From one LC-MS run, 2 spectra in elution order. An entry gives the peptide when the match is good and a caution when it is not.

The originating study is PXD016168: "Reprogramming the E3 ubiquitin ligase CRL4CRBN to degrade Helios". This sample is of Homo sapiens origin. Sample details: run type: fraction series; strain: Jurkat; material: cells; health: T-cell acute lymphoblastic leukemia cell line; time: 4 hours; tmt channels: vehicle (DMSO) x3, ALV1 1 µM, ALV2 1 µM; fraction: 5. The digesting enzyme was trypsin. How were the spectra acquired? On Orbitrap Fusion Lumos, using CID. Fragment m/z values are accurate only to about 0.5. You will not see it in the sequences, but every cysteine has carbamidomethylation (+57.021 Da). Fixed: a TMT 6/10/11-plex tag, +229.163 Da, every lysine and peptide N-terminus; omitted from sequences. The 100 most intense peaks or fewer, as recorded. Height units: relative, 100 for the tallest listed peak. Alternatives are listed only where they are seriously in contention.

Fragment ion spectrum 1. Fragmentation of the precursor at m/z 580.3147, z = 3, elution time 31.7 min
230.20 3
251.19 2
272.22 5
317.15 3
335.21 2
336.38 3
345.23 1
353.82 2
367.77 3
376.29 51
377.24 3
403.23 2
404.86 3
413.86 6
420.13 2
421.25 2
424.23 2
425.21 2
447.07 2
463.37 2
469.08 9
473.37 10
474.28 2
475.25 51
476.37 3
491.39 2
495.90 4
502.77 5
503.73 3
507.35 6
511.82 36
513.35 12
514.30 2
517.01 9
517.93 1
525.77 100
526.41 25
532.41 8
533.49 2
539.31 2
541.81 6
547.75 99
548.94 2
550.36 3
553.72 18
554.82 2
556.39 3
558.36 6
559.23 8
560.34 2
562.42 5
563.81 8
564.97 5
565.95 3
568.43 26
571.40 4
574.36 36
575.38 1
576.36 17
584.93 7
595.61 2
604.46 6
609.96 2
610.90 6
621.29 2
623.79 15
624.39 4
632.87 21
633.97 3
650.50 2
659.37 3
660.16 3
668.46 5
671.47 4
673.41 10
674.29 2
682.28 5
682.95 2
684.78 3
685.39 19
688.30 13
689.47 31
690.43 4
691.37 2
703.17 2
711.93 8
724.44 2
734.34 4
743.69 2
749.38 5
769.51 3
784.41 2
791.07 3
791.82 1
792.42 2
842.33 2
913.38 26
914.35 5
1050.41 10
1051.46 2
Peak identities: -
Matches: unidentified

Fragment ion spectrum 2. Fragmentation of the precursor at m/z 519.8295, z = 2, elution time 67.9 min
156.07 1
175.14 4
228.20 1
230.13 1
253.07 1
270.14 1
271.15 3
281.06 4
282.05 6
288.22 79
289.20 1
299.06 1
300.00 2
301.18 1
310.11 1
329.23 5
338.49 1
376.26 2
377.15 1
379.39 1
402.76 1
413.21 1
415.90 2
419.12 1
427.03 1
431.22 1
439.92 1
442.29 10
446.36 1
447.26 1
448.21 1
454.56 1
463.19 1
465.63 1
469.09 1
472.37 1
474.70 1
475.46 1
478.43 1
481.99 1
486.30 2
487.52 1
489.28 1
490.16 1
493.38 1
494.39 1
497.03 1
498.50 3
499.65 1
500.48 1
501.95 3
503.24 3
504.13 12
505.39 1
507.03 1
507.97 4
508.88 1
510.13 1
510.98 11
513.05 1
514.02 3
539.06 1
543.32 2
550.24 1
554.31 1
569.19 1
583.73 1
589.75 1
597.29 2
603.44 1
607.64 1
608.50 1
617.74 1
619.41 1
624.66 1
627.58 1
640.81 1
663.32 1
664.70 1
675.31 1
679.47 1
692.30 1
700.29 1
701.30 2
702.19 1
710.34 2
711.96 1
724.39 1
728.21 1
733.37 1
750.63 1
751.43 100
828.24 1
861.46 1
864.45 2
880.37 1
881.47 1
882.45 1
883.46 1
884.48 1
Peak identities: 175.14 y1 | 288.22 y2 | 710.34 y6 | 329.23 b1 | 442.29 b2 | 751.43 b5 | 864.45 b6 | 271.15 y2-NH3 | 510.98 p-H2O 2+
Matches:
  VLPPDIR (confidence 0.50)